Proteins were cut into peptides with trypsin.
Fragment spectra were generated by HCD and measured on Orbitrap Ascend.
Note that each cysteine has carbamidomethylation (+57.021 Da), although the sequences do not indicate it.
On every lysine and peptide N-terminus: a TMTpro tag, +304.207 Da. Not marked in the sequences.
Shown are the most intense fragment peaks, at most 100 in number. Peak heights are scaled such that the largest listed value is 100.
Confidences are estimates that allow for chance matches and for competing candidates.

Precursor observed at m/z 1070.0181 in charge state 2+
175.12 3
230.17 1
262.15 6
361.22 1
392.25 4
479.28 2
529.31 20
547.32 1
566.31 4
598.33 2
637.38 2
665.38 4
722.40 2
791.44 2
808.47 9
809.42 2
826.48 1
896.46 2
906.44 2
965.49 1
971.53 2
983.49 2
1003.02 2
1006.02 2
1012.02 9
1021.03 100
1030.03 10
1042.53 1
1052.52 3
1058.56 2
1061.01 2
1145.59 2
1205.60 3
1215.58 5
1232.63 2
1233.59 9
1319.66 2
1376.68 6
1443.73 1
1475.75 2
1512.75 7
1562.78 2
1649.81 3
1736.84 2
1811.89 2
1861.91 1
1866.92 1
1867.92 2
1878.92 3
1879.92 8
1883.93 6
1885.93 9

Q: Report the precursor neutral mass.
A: Taking the proton mass 1.00728 off the m/z and then multiplying by 2 gives 2138.022 Da.

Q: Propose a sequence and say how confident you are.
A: {"SSSVGSSSSYPIS[+79.9663]PAVSR": "very high, 99%"}

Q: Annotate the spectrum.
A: 1021.03 is parent-H3PO4^2+, 529.31 is y5, 808.47 is y8-H3PO4, 1233.59 is b10, 1512.75 is b13-H3PO4, 1376.68 is y14-H3PO4, 262.15 is y2, 1215.58 is b10-H2O, 665.38 is b4, 392.25 is b1, 566.31 is b3, 1052.52 is b9-H2O, 175.12 is y1, 1205.60 is a10, 1649.81 is y17-H3PO4, 1061.01 is parent-H2O^2+, 906.44 is y8, 983.49 is b8, 971.53 is y9-H3PO4, 598.33 is y6-H3PO4, 722.40 is b5, 1232.63 is y12-H3PO4, 809.42 is b6, 1562.78 is y16-H3PO4, 1475.75 is y15-H3PO4, 479.28 is b2, 896.46 is b7, 1867.92 is b17-H3PO4 isotope, 637.38 is a4, 1145.59 is y11-H3PO4, 1319.66 is y13-H3PO4, 1058.56 is y10-H3PO4, 361.22 is y3, 1443.73 is b12, 1866.92 is b17-H3PO4, 965.49 is b8-H2O

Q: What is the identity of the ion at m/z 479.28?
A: Ion: b2. m/z: 479.28. Corresponds to the first 2 residues (SS), charge 1+.

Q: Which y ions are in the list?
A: y1, y2, y3, y5 and y8.

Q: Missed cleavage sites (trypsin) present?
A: The peptide contains none.

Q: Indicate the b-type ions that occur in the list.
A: b1, b2, b3, b4, b5, b6, b7, b8, b10 and b12.